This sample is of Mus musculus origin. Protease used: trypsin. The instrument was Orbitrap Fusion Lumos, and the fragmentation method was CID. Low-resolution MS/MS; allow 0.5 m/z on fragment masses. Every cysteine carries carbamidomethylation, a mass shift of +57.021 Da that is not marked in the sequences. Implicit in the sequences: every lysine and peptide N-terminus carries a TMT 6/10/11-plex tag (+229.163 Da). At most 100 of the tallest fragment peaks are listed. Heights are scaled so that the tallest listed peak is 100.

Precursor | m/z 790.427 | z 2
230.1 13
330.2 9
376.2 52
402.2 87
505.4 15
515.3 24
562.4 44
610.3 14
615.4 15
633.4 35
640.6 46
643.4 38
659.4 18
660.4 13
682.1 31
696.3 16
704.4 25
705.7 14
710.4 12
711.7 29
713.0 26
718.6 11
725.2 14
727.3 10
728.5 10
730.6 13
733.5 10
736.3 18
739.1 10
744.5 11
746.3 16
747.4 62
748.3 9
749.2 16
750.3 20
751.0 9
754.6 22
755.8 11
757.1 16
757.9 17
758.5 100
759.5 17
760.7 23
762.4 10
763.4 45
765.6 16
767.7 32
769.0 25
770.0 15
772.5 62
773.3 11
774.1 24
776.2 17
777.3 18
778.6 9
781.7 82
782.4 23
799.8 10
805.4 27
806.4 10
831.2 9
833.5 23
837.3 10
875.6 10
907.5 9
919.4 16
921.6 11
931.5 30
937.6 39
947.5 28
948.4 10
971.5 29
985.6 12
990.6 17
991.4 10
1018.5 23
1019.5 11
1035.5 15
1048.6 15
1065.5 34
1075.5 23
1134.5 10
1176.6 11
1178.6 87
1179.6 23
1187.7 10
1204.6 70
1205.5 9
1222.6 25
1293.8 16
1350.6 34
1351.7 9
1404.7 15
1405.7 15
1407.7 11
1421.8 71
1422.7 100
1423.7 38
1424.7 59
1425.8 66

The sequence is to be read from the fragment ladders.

The neutral mass is 1578.839 Da for the 2+ precursor at m/z 790.427.

y ladder as read from the C-terminus, with water plus a proton (19.018) as the base:
y1 376.2: +357.2 = K(+229.16)
y2 505.4: +129.2 = E
y3 562.4: +57.0 = G
y4 633.4: +71.0 = A
y5 747.4: +114.0 = N
y 937.6: +190.2 = a gap (residues unknown)
y 1065.5: +127.9 = Q
y 1178.6: +113.1 = L/I
y 1293.8: +115.2 = D
MH+ - last y ion: 286.0 = G with the terminal +229.16

b series | from N-terminus | start H+ (1.007):
b2 402.2: +401.2 = a mass that would fit A + T, or D + G, after taking off the terminal +229.16
b3 515.3: +113.1 = L/I
b4 643.4: +128.1 = Q
b 833.5: +190.1 = a gap (residues unknown)
b 947.5: +114.0 = N
b 1018.5: +71.0 = A
b 1075.5: +57.0 = G
b 1204.6: +129.1 = E
Gap from the last b ion to MH+ - H2O: 357.2 = K(+229.16)

What the steps support is GDLQ[190.1]NAGEK; they leave the rest open. I and L are not distinguished.

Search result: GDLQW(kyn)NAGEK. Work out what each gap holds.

190.1 = W(kyn) (calculated 190.074)
Calculated mass 1578.841 Da; observed 1578.839 Da.

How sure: 0.90
Explained peaks: 376.2 is y1; 402.2 is b2; 505.4 is y2; 515.3 is b3; 562.4 is y3; 615.4 is a4 or y4-H2O; 633.4 is y4; 643.4 is b4; 747.4 is y5; 748.3 is y5 M+1; 781.7 is parent-H2O++; 805.4 is a5; 833.5 is b5; 919.4 is y6-H2O or a6; 937.6 is y6; 947.5 is b6; 948.4 is b6 M+1; 1018.5 is b7; 1019.5 is b7 M+1; 1065.5 is y7; 1075.5 is b8; 1178.6 is y8; 1179.6 is y8 M+1; 1204.6 is b9; 1205.5 is b9 M+1; 1293.8 is y9